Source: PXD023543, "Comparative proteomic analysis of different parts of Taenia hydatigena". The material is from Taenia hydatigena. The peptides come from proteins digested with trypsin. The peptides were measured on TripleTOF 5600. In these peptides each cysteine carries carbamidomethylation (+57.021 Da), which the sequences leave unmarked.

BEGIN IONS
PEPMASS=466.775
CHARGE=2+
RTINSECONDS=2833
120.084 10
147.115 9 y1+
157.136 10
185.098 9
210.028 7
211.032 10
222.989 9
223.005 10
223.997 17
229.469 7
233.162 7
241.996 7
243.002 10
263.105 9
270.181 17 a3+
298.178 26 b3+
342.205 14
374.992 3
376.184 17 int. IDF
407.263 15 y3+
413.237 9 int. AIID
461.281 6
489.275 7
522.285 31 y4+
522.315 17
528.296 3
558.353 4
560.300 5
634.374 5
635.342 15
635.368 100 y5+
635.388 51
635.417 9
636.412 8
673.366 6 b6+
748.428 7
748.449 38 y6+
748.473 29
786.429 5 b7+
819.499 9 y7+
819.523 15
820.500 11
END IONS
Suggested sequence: [Acetyl]-AAIIDFIK (prob. 99%)
Chemical formula: C45H73N9O12; Calculated mass: 931.5379 Da; Intensity explained: 46%; Backbone bonds with an ion: 7 of 7; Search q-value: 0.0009; Observed mass: 931.535 Da; Order taken from the database: none